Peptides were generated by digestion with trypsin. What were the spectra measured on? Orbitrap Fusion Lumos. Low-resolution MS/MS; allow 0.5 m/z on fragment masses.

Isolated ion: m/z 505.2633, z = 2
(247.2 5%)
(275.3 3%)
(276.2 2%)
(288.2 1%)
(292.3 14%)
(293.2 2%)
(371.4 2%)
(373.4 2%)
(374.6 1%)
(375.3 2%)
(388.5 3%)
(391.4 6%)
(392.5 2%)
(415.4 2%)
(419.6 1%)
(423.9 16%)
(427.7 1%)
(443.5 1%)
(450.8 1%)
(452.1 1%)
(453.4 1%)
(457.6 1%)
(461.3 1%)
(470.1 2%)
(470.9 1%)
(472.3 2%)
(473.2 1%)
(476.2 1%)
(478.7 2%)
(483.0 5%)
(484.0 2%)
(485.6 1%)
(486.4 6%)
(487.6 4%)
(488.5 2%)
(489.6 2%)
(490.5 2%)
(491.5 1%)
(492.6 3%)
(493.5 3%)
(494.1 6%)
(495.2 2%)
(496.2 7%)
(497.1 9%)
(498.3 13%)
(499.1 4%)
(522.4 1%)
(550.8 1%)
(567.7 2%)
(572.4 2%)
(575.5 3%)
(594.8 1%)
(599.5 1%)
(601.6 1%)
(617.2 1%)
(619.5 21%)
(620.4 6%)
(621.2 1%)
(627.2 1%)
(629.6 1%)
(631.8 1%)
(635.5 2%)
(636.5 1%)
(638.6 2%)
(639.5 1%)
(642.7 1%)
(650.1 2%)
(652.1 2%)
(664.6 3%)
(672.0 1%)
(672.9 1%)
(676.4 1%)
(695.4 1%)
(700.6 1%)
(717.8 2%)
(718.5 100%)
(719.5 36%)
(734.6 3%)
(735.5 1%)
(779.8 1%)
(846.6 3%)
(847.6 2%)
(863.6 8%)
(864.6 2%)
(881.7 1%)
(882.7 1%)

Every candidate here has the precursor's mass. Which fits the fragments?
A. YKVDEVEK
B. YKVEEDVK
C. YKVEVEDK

A fits best.

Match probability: 98%
Assigned peaks: [(275.3, "b2-NH3"), (292.3, "b2"), (375.3, "y3"), (391.4, "b3"), (392.5, "b3 13C"), (423.9, "y7 2+"), (486.4, "y4-H2O"), (619.5, "y5"), (620.4, "y5 13C"), (635.5, "b5"), (718.5, "y6"), (719.5, "y6 13C"), (734.6, "b6"), (735.5, "b6 13C"), (863.6, "b7"), (864.6, "b7 13C")]